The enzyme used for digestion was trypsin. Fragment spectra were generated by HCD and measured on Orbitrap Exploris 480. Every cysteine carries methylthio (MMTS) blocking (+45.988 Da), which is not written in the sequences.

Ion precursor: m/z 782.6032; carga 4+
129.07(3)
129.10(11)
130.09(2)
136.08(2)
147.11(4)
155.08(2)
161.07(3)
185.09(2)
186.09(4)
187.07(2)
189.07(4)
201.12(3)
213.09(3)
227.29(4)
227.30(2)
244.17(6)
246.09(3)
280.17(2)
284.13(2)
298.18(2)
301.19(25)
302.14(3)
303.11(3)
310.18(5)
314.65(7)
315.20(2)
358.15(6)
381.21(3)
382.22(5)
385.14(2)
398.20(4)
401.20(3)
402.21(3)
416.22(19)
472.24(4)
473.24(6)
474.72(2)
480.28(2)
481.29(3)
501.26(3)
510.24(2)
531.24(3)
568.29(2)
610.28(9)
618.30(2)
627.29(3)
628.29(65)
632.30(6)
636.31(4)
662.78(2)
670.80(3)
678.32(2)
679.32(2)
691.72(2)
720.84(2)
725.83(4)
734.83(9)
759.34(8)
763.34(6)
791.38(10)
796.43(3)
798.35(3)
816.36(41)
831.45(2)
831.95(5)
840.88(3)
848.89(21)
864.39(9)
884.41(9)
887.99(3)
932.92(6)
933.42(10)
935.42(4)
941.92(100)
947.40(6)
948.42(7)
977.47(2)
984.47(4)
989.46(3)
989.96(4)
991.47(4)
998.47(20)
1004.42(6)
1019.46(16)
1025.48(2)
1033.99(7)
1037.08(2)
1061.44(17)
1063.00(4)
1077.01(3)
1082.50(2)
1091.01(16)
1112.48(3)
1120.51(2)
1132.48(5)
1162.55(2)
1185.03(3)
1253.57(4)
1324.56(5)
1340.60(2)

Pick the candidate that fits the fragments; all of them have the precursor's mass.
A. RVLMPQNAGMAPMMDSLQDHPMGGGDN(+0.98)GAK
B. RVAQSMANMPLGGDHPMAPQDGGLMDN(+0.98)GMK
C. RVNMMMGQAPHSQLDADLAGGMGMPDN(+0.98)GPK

RVNMMMGQAPHSQLDADLAGGMGMPDN(+0.98)GPK, listed as C. Matched b and y ions by option: 1 for A, 3 for B and 33 for C.

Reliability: 99%
Annotation:
129.07: internal AG
129.10: y1-18
130.09: y1-17
147.11: y1
155.08: internal GP
161.07: internal MG-28
185.09: internal PD-28
186.09: internal GQ
187.07: internal DA
189.07: internal MG
213.09: internal PD
244.17: y2
246.09: internal NM
301.19: y3
303.11: internal GGMG
314.65: y6^2
385.14: internal PDN(+0.98)G
398.20: y4-18
416.22: y4
474.72: b8^2
501.26: b4
510.24: b9^2
531.24: y5
610.28: y6-18
627.29: b11^2
628.29: y6
632.30: b5
670.80: b12^2
678.32: internal PHSQLD
725.83: b13-18^2
734.83: b13^2
759.34: y7
763.34: b6
791.38: b14^2
798.35: y8-18
816.36: y8
848.89: b15^2
884.41: b16^2
932.92: b17-18^2
933.42: b17-17^2
941.92: b17^2
947.40: y9
948.42: b8
989.46: b18-18^2
989.96: b18-17^2
991.47: a9
998.47: b18^2
1004.42: y10
1019.46: b9
1025.48: b19-17^2
1033.99: b19^2
1061.44: y11
1082.50: b21-17^2
1091.01: b21^2
1132.48: y12
1185.03: b23^2
1253.57: b11
1340.60: b12